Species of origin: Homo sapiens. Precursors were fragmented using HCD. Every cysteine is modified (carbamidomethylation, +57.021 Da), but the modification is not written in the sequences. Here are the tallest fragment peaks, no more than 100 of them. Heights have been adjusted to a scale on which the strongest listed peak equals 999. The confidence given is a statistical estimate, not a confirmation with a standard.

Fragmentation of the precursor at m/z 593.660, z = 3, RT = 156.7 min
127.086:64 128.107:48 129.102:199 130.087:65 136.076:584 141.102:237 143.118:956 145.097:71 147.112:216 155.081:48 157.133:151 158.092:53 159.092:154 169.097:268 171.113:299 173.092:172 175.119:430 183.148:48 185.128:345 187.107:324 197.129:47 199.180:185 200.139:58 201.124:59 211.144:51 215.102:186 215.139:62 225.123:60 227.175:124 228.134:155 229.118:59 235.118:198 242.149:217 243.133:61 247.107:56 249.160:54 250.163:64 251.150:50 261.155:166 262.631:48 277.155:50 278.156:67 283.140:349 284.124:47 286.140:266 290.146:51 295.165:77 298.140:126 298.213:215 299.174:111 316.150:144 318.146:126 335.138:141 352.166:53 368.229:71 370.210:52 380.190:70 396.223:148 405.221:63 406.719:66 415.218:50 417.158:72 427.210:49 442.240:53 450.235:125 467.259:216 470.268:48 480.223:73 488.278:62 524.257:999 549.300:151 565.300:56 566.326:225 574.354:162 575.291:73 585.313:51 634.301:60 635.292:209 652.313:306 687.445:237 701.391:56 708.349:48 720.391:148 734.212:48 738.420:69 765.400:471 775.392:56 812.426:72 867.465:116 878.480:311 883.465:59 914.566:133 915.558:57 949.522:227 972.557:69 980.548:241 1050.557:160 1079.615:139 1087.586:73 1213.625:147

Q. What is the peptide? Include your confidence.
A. PANLAVYTALLQPHDR, 0.99

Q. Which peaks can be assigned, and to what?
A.
524.257: y4
143.118: AV-CO internal
136.076: imm Y
765.400: y6
175.119: y1
283.140: b3
185.128: LA internal
878.480: y7
652.313: y5
171.113: AV internal
169.097: b2
141.102: a2
949.522: y8
566.326: b6
242.149: LQ internal
467.259: b5
298.213: ALL internal
635.292: y5-NH3
235.118: PH internal
199.180: LL-CO internal
173.092: TA internal
1050.557: y9
228.134: NL internal
549.300: b6-NH3
157.133: LA-CO internal
396.223: b4
1213.625: y10
318.146: y5-NH3++
450.235: b5-NH3
227.175: LL internal
299.174: ANL internal
812.426: b8-H2O
368.229: a4
145.097: TA-CO internal
634.301: y5-H2O
883.465: b9-H2O
200.139: NL-CO internal
158.092: y1-NH3
370.210: ANLA internal
290.146: y2
427.210: y3
155.081: TA-H2O internal
262.631: y4++

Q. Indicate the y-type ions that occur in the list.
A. y1, y2, y3, y4, y5, y6, y7, y8, y9 and y10.

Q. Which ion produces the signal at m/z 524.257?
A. You are looking at y4 at m/z 524.257, which corresponds to the last 4 residues (PHDR), charge 1+.